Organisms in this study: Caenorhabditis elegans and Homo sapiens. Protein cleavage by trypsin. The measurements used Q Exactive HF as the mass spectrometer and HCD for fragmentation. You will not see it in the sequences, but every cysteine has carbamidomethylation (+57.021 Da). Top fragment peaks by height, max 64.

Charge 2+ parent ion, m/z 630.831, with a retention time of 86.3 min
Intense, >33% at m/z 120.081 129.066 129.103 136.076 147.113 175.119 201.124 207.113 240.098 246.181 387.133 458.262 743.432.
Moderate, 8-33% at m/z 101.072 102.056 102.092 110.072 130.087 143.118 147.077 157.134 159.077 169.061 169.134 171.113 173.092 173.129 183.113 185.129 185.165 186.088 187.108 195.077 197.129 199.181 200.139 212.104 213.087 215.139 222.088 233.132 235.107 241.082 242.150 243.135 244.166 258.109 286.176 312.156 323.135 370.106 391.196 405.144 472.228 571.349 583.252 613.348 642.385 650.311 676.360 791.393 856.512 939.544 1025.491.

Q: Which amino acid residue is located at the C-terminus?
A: K, lysine.

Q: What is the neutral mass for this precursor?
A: 1259.647 Da, obtained as 2 × (m/z − 1.00728).

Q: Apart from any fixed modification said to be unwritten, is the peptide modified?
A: Affirmative: oxidation on M3.

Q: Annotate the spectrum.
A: 101.072 is Q immonium | 102.056 is a1 | 129.103 is y1-H2O | 130.087 is y1-NH3 | 147.113 is y1 | 240.098 is b2-H2O | 241.082 is b2-NH3 | 246.181 is y2 | 258.109 is b2 | 286.176 is y5^2 | 312.156 is int. PDV | 387.133 is b3-H2O | 405.144 is b3 | 458.262 is y4 | 571.349 is y5 | 642.385 is y6 | 743.432 is y7 | 856.512 is y8

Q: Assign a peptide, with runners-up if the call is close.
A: EQM[+15.9949]ITALPDVK 99%

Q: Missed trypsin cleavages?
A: No missed cleavages.

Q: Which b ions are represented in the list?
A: b2 and b3.